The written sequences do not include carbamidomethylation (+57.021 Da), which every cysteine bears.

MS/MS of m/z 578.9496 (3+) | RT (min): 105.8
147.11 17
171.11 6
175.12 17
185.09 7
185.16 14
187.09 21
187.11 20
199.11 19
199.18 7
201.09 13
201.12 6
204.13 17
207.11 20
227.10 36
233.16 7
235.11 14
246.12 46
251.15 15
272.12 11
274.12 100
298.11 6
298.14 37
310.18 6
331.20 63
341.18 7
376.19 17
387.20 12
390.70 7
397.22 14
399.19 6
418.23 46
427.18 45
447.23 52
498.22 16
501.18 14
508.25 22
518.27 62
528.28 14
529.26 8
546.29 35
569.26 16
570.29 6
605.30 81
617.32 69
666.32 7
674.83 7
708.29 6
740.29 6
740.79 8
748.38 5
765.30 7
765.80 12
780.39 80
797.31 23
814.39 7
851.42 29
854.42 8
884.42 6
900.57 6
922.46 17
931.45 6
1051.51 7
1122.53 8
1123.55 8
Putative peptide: SWLPEAEAAYAQSPSK - 0.99
Formula: C78H115N19O26 | Precursor mass error: +0.5 ppm | Matched intensity: 62% | Cleavages seen: 12 of 15 | Measured neutral mass: 1733.827 Da
Matched peaks:
- 274.12: b2
- 780.39: y7
- 617.32: y6
- 331.20: y3
- 246.12: a2
- 418.23: y4
- 427.18: int(PEAE)
- 298.14: int(PEA)
- 227.10: int(PE)
- 546.29: y5
- 851.42: y8
- 207.11: int(AY-CO)
- 199.11: int(PE-CO)
- 147.11: y1
- 922.46: y9
- 498.22: int(PEAEA)
- 569.26: int(PEAEAA)
- 528.28: y5-H2O
- 397.22: int(WLP)
- 235.11: int(AY)
- 201.09: int(EA)
- 387.20: b3
- 272.12: int(AEA)
- 529.26: y5-NH3
- 1122.53: y11
- 390.70: y7²⁺
- 185.09: int(SP)
- 1051.51: y10
- 666.32: b6-H2O
- 674.83: y13²⁺
- 884.42: b8

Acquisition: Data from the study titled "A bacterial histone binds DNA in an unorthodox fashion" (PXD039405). Sample details: organism: Bdellovibrio bacteriovorus; material: cells; extract: whole cell extract; method: Q Exactive, HCD, 120 min gradient. Proteolysis: trypsin. Fragmentation was carried out by HCD.